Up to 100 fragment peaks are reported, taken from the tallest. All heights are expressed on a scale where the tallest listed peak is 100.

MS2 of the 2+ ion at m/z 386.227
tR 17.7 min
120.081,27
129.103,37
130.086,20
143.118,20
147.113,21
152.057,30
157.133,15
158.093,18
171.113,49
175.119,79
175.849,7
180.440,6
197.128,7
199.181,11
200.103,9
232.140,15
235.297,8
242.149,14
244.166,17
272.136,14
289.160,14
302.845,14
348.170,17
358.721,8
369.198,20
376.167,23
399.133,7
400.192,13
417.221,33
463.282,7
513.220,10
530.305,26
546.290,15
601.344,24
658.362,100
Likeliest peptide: LGAIQNR (99%)
Calculated monoisotopic mass: 770.4399 Da; Matched intensity: 54%; Cleavages seen: 6 of 6; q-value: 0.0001; Residues whose order the peaks leave open: none
Assignments: 143.118 is a2 | 158.093 is y1-NH3 | 171.113 is b2 | 175.119 is y1 | 242.149 is b3 | 272.136 is y2-NH3 | 289.160 is y2 | 400.192 is y3-NH3 | 417.221 is y3 | 530.305 is y4 | 601.344 is y5 | 658.362 is y6

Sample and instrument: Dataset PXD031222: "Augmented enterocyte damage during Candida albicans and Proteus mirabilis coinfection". Species in the dataset: Candida albicans and Proteus mirabilis HI4320. Pellets were bead-beaten in SDS lysis buffer; supernatants were concentrated on C4 SPE. Proteins were reduced, alkylated, acetone-precipitated and digested with trypsin/LysC. Nano-LC on a 50 cm C18 column, positive ESI, Q Exactive HF data-dependent Top15 HCD, label-free. The sample: strain: HI4320; medium: KBM cell culture medium; treatment: none (unconditioned medium); time: 5 h. The proteins underwent trypsin digestion. Acquisition instrument: Q Exactive HF.